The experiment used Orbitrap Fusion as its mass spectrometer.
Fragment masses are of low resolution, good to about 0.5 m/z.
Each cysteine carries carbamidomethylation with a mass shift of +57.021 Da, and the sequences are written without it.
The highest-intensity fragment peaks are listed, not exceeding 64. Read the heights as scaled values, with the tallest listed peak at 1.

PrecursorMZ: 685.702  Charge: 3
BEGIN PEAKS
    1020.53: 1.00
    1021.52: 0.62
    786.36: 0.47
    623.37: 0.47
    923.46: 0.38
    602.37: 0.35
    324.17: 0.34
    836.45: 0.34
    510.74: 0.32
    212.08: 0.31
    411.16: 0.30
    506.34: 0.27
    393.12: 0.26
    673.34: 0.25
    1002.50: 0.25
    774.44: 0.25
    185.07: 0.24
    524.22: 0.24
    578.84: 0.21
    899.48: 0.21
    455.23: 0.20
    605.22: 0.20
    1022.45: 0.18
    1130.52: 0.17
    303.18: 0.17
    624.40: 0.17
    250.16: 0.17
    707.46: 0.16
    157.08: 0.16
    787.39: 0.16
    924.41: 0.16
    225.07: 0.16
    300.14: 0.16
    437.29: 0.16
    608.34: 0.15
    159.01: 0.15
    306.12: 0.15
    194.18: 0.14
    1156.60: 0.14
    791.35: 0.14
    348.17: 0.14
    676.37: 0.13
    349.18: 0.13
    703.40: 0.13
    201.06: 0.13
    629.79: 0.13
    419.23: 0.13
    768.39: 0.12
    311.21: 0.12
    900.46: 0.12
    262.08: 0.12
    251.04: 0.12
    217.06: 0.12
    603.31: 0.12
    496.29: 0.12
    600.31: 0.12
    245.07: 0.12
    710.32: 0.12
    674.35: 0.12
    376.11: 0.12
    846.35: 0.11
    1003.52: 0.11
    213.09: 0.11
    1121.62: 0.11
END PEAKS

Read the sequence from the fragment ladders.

The precursor is at m/z 685.702, its charge is 3+, and its neutral mass is 2054.084 Da.

y ladder, read from the C-terminal end, beginning with water plus a proton (19.018):
y? 212.08: +193.06 = a gap, left open
y? 311.21: +99.13 = V
y? 455.23: +144.02 = a mass that would fit G + S
y? 602.37: +147.14 = F
y? 673.34: +70.97 = A
y? 836.45: +163.11 = Y
y? 923.46: +87.01 = S
y? 1020.53: +97.07 = P
y? 1156.60: +136.07 = a gap, left open
What remains between the final y ion and the whole peptide (MH+)? 898.49 = a gap, left open

The b series is read from the N-terminus and starts from a proton (1.007):
b? 324.17: +323.16 = a mass that would fit C(+57.02) + Y, or H + W
b? 411.16: +86.99 = S
b? 524.22: +113.06 = L/I
b? 623.37: +99.15 = V
b? 786.36: +162.99 = Y
b? 899.48: +113.12 = L/I

What the steps support is <gap 323.16>SLVYL<gap 136.07>PSYAF<gap 144.02>V<gap 193.06>; they leave the rest open. L = Leu or Ile.

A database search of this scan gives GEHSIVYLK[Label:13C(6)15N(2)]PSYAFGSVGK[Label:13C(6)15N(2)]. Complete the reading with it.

323.16 = GEH (calculated 323.123)
136.07 = K[Label:13C(6)15N(2)] (calculated 136.109)
144.02 = GS (calculated 144.053)
193.06 = GK[Label:13C(6)15N(2)] (calculated 193.131)
Total: 2054.081 Da calculated, 2054.084 Da from the precursor.

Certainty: 0.99
Annotated peaks:
* 1020.53 = y10
* 1021.52 = y10 13C
* 786.36 = b7
* 623.37 = b6
* 923.46 = y9
* 602.37 = y6
* 324.17 = b3
* 836.45 = y8
* 510.74 = y10²⁺
* 212.08 = y2
* 411.16 = b4
* 393.12 = b4-H2O
* 673.34 = y7
* 524.22 = b5
* 578.84 = y11²⁺
* 899.48 = b8
* 455.23 = y5
* 624.40 = b6 13C
* 787.39 = b7 13C
* 924.41 = y9 13C
* 437.29 = y5-H2O
* 159.01 = a2
* 306.12 = b3-H2O
* 194.18 = y2-H2O
* 1156.60 = y11
* 768.39 = b7-H2O
* 311.21 = y3
* 900.46 = b8 13C
* 603.31 = y6 13C
* 496.29 = a5
* 674.35 = y7 13C